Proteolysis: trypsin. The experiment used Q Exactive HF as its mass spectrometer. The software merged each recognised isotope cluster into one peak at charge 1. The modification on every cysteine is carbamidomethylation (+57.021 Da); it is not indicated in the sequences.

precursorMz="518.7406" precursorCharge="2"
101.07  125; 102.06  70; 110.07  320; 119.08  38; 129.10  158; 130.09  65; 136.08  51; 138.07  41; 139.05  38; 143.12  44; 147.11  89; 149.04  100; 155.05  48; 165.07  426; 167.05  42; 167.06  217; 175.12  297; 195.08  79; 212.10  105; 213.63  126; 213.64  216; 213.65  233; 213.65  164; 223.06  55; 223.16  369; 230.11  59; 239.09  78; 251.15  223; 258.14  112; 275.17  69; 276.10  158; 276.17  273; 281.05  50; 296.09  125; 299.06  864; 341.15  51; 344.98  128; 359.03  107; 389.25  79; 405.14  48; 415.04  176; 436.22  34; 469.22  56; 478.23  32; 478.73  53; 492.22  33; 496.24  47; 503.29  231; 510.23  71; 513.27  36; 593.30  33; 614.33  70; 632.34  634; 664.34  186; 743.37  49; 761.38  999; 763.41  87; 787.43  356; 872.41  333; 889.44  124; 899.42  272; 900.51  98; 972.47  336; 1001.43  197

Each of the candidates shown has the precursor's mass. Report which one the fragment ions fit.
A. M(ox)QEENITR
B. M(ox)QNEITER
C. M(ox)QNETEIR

Chosen: A (M(ox)QEENITR).

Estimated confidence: high, 98%
Annotation: 101.07 (Q immonium) | 102.06 (E immonium) | 175.12 (y1) | 212.10 (b2-CH4SO) | 276.10 (b2) | 276.17 (y2) | 341.15 (b3-CH4SO) | 389.25 (y3) | 405.14 (b3) | 436.22 (y7-H2O^2+) | 503.29 (y4) | 510.23 (precursor-NH3^2+) | 614.33 (y5-H2O) | 632.34 (y5) | 743.37 (y6-H2O) | 761.38 (y6) | 872.41 (y7-NH3) | 889.44 (y7)